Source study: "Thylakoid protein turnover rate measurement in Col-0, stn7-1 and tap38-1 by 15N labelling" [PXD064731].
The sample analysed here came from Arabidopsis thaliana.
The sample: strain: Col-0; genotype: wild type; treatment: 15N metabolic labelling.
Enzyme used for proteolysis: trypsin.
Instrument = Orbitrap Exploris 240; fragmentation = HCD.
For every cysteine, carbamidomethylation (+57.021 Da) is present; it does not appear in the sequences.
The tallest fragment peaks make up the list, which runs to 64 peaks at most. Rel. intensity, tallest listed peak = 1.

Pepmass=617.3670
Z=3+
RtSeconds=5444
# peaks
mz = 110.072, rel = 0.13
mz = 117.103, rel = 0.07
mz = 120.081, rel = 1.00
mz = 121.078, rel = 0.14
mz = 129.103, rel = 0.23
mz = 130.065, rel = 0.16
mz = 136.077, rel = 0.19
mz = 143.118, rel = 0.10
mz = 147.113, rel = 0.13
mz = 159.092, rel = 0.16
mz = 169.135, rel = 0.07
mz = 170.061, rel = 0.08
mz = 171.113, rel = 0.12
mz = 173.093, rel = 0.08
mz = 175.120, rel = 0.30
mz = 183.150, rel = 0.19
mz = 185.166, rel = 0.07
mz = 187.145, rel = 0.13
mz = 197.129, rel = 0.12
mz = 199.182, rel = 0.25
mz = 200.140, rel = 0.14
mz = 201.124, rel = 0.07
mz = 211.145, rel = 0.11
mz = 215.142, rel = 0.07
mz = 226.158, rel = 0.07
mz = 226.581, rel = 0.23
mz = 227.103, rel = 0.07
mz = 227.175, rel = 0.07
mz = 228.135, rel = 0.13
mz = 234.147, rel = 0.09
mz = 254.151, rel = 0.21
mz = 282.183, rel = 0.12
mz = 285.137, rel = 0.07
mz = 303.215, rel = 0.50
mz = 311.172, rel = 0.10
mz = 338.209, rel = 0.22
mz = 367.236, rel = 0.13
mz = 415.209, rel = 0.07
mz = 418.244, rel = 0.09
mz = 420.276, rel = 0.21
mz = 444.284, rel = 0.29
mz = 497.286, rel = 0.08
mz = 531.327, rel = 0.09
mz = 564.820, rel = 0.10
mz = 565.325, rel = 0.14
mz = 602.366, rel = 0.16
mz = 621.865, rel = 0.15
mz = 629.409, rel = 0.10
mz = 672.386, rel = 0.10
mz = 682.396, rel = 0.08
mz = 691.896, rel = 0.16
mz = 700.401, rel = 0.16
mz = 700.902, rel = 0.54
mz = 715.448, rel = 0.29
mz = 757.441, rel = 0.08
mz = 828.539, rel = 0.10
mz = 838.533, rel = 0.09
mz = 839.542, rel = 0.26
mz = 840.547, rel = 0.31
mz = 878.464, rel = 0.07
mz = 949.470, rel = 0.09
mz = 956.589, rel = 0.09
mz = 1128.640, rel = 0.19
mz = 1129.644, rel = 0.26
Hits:
1. (pyro)-QLLIGTIGDQILALDKR (very strong)
Modifications: cyclisation to pyroglutamate on the N-terminus
Molecular formula: C83H144N22O25
Mass error: +6.4 ppm
Bonds covered: 11 of 16
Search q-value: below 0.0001
Neutral mass: 1849.079 Da
Stretches of unproven order: Q1-L3, G5-I7, G8-D9
Peak assignments: 175.120 is y1, 197.129 is a2, 303.215 is y2, 338.209 is b3, 418.244 is y3, 531.327 is y4, 564.820 is y10^2, 565.325 is y10^2 13C, 602.366 is y5, 700.401 is y13^2, 715.448 is y6, 828.539 is y7, 956.589 is y8, 1128.640 is y10, 1129.644 is y10 13C